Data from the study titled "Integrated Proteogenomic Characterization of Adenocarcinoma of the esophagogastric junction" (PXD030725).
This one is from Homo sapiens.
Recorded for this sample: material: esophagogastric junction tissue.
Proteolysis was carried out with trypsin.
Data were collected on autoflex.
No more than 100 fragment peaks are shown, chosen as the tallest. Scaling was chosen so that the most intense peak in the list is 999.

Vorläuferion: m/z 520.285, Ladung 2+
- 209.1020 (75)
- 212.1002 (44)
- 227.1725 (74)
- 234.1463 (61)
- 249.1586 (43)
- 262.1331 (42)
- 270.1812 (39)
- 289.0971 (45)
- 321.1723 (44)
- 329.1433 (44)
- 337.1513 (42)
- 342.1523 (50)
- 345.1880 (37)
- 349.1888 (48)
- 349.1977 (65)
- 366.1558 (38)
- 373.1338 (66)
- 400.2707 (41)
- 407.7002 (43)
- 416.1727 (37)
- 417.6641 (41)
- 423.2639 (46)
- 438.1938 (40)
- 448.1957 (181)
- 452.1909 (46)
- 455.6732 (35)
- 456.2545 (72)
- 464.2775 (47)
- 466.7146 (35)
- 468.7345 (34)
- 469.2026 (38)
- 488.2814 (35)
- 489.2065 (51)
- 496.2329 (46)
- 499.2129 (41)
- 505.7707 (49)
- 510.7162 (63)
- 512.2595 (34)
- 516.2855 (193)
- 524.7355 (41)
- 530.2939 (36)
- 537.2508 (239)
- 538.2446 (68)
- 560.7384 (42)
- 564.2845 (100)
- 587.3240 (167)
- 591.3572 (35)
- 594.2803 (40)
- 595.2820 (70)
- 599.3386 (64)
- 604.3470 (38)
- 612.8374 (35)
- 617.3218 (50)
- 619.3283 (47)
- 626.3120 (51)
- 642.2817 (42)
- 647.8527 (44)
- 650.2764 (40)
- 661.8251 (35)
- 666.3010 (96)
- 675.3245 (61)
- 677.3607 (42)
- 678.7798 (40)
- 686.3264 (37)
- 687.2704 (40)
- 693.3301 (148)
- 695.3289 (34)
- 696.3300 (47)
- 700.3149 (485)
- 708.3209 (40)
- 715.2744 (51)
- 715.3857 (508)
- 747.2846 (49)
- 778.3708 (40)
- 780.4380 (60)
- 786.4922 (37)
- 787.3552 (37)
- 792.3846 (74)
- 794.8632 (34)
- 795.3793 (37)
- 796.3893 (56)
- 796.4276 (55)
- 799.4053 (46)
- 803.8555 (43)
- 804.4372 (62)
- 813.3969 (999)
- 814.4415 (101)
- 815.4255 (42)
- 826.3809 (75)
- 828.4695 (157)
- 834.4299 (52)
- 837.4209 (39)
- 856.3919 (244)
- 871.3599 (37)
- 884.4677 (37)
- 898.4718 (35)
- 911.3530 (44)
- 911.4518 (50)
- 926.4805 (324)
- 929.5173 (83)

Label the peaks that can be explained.
234.15: y2 +SK, 321.17: y3 +S, 537.25: y5 +DT, 700.31: y6 +Y, 813.40: y7 +L, 926.48: y8 +I, 227.17: b2 +II, 342.15: y6-NH3^2, 795.38: y7-H2O

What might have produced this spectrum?
IILYDTSSK (high)

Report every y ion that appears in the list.
y2, y3, y5, y6, y7 and y8.

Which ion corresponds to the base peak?
m/z 813.3969: y7, the last 7 residues (LYDTSSK), charge 1+.